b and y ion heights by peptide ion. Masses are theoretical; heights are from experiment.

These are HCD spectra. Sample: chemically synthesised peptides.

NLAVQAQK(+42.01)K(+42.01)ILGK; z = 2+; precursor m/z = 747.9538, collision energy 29
147.113 <70> <y1>; 204.134 <440> <y2>; 228.134 <999> <b2>; 299.171 <959> <b3>;
317.218 <280> <y3>; 398.240 <200> <b4>; 430.302 <140> <y4>; 526.298 <30> <b5>;
549.338 <90> <y9 2+>; 597.336 <80> <b6>; 598.872 <90> <y10 2+>; 600.408 <180> <y5>;
634.390 <30> <y11 2+>; 725.394 <20> <b7>; 770.513 <200> <y6>; 895.500 <30> <b8>;
898.572 <250> <y7>; 969.609 <649> <y8>; 1065.605 <60> <b9>; 1097.668 <779> <y9>;
1178.689 <80> <b10>; 1196.736 <539> <y10>; 1267.773 <430> <y11>; 1291.773 <30> <b11>

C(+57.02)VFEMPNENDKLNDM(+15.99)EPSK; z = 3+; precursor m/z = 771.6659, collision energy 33
147.113 <170> <y1>; 234.145 <120> <y2>; 260.106 <829> <b2>; 331.198 <699> <y3>;
407.175 <250> <b3>; 460.240 <30> <y4>; 536.217 <180> <b4>; 607.276 <210> <y5>;
722.303 <90> <y6>; 775.344 <120> <y13 2+>; 823.870 <999> <y14 2+>; 836.345 <200> <y7>;
889.390 <410> <y15 2+>; 949.430 <180> <y8>; 953.911 <150> <y16 2+>; 1027.446 <380> <y17 2+>;
1077.525 <140> <y9>; 1192.551 <40> <y10>

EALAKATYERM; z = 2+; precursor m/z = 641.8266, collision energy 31
150.058 <20> <y1>; 201.087 <380> <b2>; 306.159 <90> <y2>; 314.171 <400> <b3>;
385.208 <140> <b4>; 435.202 <40> <y3>; 449.726 <220> <y7 2+>; 485.245 <220> <y8 2+>;
513.303 <30> <b5>; 541.787 <270> <y9 2+>; 567.301 <140> <b10 2+>; 577.305 <180> <y10 2+>;
584.340 <100> <b6>; 598.265 <120> <y4>; 685.388 <30> <b7>; 699.313 <410> <y5>;
770.350 <999> <y6>; 898.445 <519> <y7>; 969.482 <390> <y8>; 977.494 <10> <b9>;
1082.566 <70> <y9>

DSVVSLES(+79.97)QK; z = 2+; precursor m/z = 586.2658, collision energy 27
147.113 <120> <y1>; 203.066 <240> <b2>; 275.171 <50> <y2>; 302.135 <490> <b3>;
401.203 <150> <b4>; 442.170 <110> <y3>; 485.236 <40> <y8 2+>; 488.235 <40> <b5>;
571.212 <40> <y4>; 684.296 <160> <y5>; 730.362 <20> <b7>; 771.328 <999> <y6>;
870.397 <779> <y7>; 969.465 <90> <y8>

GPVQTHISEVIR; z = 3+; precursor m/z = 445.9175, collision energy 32
155.081 <519> <b2>; 175.119 <160> <y1>; 254.150 <50> <b3>; 288.203 <50> <y2>;
310.661 <20> <b6 2+>; 382.208 <20> <b4>; 387.271 <120> <y3>; 427.248 <420> <y7 2+>;
477.772 <220> <y8 2+>; 516.314 <130> <y4>; 541.801 <80> <y9 2+>; 591.336 <330> <y10 2+>;
603.346 <999> <y5>; 620.315 <70> <b6>; 716.430 <569> <y6>; 853.489 <250> <y7>;
954.537 <240> <y8>; 1082.595 <10> <y9>

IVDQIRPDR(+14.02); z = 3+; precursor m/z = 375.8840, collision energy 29
189.135 <200> <y1>; 213.160 <30> <b2>; 279.161 <10> <y4 2+>; 335.703 <30> <y5 2+>;
399.733 <380> <y6 2+>; 401.214 <150> <y3>; 457.246 <769> <y7 2+>; 506.780 <999> <y8 2+>

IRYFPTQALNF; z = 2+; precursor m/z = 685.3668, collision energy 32
166.086 <270> <y1>; 270.192 <70> <b2>; 280.129 <390> <y2>; 339.192 <60> <b5 2+>;
389.716 <90> <b6 2+>; 393.213 <30> <y3>; 433.256 <60> <b3>; 453.745 <180> <b7 2+>;
489.264 <360> <b8 2+>; 580.324 <609> <b4>; 592.309 <10> <y5>; 602.827 <20> <b10 2+>;
677.377 <40> <b5>; 778.425 <240> <b6>; 790.409 <40> <y7>; 906.483 <470> <b7>;
977.520 <999> <b8>; 1090.604 <549> <b9>; 1204.647 <100> <b10>

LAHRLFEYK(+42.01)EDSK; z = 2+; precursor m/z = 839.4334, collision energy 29
147.113 <80> <y1>; 234.145 <999> <y2>; 322.187 <80> <b3>; 349.172 <330> <y3>;
478.214 <130> <y4>; 478.288 <80> <b4>; 591.373 <100> <b5>; 600.830 <110> <b9 2+>;
648.320 <120> <y5>; 665.351 <250> <b10 2+>; 722.865 <440> <b11 2+>; 738.441 <230> <b6>;
747.373 <320> <y11 2+>; 766.381 <120> <b12 2+>; 867.484 <420> <b7>; 940.426 <80> <y7>;
1030.547 <140> <b8>; 1200.652 <330> <b9>; 1329.695 <320> <b10>; 1444.722 <629> <b11>

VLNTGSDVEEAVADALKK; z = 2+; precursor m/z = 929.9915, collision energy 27
147.113 <70> <y1>; 213.160 <160> <b2>; 275.208 <130> <y2>; 327.203 <200> <b3>;
388.292 <80> <y3>; 428.250 <150> <b4>; 459.329 <200> <y4>; 485.272 <50> <b5>;
574.356 <100> <y5>; 645.393 <290> <y6>; 687.331 <150> <b7>; 716.370 <80> <y14 2+>;
744.461 <100> <y7>; 766.894 <220> <y15 2+>; 786.399 <30> <b8>; 815.499 <90> <y8>;
823.915 <999> <y16 2+>; 880.457 <220> <y17 2+>; 915.442 <60> <b9>; 944.541 <230> <y9>;
1044.484 <60> <b10>; 1073.584 <380> <y10>; 1115.521 <70> <b11>; 1172.652 <220> <y11>;
1214.590 <50> <b12>; 1285.627 <50> <b13>; 1287.679 <180> <y12>; 1374.711 <180> <y13>;
1400.654 <30> <b14>; 1431.733 <310> <y14>; 1532.780 <150> <y15>; 1646.823 <80> <y16>